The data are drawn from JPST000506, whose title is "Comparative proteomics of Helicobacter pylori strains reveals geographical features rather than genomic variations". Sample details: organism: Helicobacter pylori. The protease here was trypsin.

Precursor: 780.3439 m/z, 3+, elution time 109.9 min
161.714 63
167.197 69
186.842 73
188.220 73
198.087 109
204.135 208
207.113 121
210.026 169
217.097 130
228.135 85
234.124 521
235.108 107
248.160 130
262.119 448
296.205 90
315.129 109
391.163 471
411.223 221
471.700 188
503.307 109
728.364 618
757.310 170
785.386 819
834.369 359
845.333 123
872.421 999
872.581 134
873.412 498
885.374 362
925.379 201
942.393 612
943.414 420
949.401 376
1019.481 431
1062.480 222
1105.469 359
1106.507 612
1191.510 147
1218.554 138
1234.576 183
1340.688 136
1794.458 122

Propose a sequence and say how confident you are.
APNGSDSQQGYQSFSGPGYYTK - very high, 99%

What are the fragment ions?
248.160 y2 | 411.223 y3 | 728.364 y6 | 785.386 y7 | 872.421 y8 | 1019.481 y9 | 1106.507 y10 | 1234.576 y11 | 757.310 b8 | 885.374 b9 | 942.393 b10 | 1105.469 b11 | 925.379 b10-NH3 | 207.113 internal SF-CO | 217.097 internal SF-H2O | 235.108 internal SF

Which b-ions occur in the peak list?
b8, b9, b10 and b11.

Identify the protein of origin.
Hop family outer membrane protein HopI (hopI, A0AAW8XIF6, Helicobacter pylori), residues 289 to 310; it is shared, with other genes numbering 18.

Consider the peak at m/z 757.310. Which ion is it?
m/z 757.310 represents b8, namely the first 8 residues (APNGSDSQ), charge 1+.